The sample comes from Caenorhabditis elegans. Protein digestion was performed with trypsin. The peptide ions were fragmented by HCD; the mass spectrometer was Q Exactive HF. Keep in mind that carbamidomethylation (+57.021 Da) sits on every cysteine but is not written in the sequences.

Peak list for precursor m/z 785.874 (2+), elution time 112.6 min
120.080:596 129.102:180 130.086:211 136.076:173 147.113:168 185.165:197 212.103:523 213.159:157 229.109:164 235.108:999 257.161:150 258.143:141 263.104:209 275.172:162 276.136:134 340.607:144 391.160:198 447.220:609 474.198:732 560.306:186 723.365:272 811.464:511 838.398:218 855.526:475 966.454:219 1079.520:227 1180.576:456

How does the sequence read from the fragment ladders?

The 2+ precursor at m/z 785.874 corresponds to a neutral mass of 1569.733 Da.

For the y series, read from the C-terminus and start from water plus a proton (19.018):
y1 147.113: +128.095 = K
y2 275.172: +128.059 = Q
y4 447.220: +172.048 = a gap consistent with D + G
y5 560.306: +113.086 = L/I
y6 723.365: +163.059 = Y
y7 838.398: +115.033 = D
y8 966.454: +128.056 = Q
y9 1079.520: +113.066 = L/I
y10 1180.576: +101.056 = T
Remaining mass between the last y ion and MH+: 390.16 = a gap, left open

b ladder, read from the N-terminal end, beginning with a proton (1.007):
b2 263.104: +262.097 = a gap consistent with D + F, or M + M
b3 391.160: +128.056 = Q

The steps fix [gap 262.097]QTLQDYL[gap 172.048]QK, where a mass stands for residues that they leave open. Each L may be isoleucine.

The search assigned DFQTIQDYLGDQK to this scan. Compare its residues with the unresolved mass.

DF accounts for the 262.097 gap (calc. 262.095).
GD accounts for the 172.048 gap (calc. 172.048).
Peptide mass: 1569.731 Da (calculated).

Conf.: very high, 99%
Ion assignments:
m/z 147.113: y1
m/z 275.172: y2
m/z 447.220: y4
m/z 560.306: y5
m/z 723.365: y6
m/z 838.398: y7
m/z 966.454: y8
m/z 1079.520: y9
m/z 1180.576: y10
m/z 263.104: b2
m/z 391.160: b3
m/z 129.102: y1-H2O
m/z 130.086: y1-NH3
m/z 257.161: y2-H2O
m/z 258.143: y2-NH3
m/z 474.198: b4-H2O
m/z 235.108: a2
m/z 276.136: internal FQ
m/z 120.080: Imm-F
m/z 136.076: Imm-Y